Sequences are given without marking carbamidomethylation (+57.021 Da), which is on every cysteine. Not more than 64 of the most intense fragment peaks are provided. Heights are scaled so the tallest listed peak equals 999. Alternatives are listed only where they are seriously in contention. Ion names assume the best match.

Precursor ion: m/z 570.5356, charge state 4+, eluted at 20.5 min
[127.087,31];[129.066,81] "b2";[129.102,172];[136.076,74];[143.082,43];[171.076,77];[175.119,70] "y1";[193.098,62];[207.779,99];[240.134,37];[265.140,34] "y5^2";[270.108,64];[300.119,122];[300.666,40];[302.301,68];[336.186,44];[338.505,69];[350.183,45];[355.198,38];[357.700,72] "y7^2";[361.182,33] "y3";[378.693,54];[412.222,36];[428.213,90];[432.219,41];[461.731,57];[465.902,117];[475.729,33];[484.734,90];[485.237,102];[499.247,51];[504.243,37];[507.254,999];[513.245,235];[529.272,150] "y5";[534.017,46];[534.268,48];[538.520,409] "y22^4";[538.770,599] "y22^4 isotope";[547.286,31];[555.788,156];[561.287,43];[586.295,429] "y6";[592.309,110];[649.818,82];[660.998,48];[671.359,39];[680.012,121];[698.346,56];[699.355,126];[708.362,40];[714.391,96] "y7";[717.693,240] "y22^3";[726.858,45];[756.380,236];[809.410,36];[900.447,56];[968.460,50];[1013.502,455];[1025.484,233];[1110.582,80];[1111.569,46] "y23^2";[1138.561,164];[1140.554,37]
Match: GAPGNRGFP(ox)GQDGLAGPKGAPGER [0.15]; GAP(ox)GNRGFPGQDGLAGPKGAPGER [0.15]; GAPGNRGFPGQDGLAGP(ox)KGAPGER [0.05]
The doubt is over which residue is modified.

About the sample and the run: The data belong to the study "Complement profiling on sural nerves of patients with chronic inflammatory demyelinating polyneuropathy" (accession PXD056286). Species of origin: Homo sapiens. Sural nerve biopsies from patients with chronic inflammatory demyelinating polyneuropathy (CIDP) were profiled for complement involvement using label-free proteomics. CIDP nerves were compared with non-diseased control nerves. Experimental condition: material: sural nerve. Digestion of the proteins employed trypsin. MS instrument: Q Exactive HF | fragmentation: HCD.